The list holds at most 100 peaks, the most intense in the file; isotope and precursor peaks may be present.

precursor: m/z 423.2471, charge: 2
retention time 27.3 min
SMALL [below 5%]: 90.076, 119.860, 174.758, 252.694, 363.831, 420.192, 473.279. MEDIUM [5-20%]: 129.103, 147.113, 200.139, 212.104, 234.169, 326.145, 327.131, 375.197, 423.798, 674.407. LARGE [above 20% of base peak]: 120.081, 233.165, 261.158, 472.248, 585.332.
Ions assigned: 120.08 [immonium F] | 129.10 [y1-H2O] | 147.11 [y1] | 233.17 [a2] | 234.17 [a2 isotope] | 261.16 [b2] | 326.15 [int(PNN)] | 375.20 [y3] | 472.25 [y4] | 585.33 [b5]
Best hit: FLLPNNK [99%]
Modifications: none
Molecular formula: C40H64N10O10
Intensity explained: 84%
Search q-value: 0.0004

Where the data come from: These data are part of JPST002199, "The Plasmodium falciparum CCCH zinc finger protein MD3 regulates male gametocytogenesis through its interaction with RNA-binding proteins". The enzyme used for digestion was trypsin. Fragmentation type: HCD.